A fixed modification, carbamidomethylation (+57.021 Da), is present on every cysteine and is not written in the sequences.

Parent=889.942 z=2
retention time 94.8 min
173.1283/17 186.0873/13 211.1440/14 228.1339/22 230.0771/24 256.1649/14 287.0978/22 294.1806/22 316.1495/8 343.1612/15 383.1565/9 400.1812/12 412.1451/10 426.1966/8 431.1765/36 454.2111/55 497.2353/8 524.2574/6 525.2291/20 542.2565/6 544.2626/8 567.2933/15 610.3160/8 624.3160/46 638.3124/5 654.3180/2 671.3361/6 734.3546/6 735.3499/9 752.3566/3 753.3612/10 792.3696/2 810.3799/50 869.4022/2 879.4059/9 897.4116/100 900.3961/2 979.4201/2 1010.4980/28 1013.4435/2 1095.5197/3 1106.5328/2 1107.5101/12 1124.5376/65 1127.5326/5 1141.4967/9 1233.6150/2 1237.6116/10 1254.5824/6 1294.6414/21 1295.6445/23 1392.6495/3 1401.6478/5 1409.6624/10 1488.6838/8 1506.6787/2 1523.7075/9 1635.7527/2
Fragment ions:
294.1806 y2 +FK
454.2111 y3 +C
567.2933 y4 +L
624.3160 y5 +G
753.3612 y6 +E
810.3799 y7 +G
897.4116 y8 +S
1010.4980 y9 +L
1124.5376 y10 +N
1237.6116 y11 +I
1294.6414 y12 +G
1409.6624 y13 +D
1523.7075 y14 +N
256.1649 b3 +AAI
542.2565 b6 +NDG
735.3499 y6-H2O
792.3696 y7-H2O
879.4059 y8-H2O
497.2353 y9-NH3(2+)
1106.5328 y10-H2O
1107.5101 y10-NH3
1392.6495 y13-NH3
1506.6787 y14-NH3
525.2291 b6-NH3
638.3124 b7-NH3
752.3566 b8-NH3
228.1339 internal IN
230.0771 internal ND
287.0978 internal NDG
343.1612 internal IND
400.1812 internal INDG
1295.6445 y12 M+1
Candidate peptides:
#1 AAINDGINLSGEGLCFK	99%
Modified residues: only the fixed ones
Formula: C76H123N21O26S
Calculated monoisotopic mass: 1777.8669 Da
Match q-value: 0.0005
Residues the ladder does not order: A1-I3, F16-K17

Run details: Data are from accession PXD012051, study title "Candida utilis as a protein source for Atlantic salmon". Sample organism: Salmo salar. Experimental condition: material: blood plasma. Digestion was done with trypsin. Acquisition instrument: Q Exactive.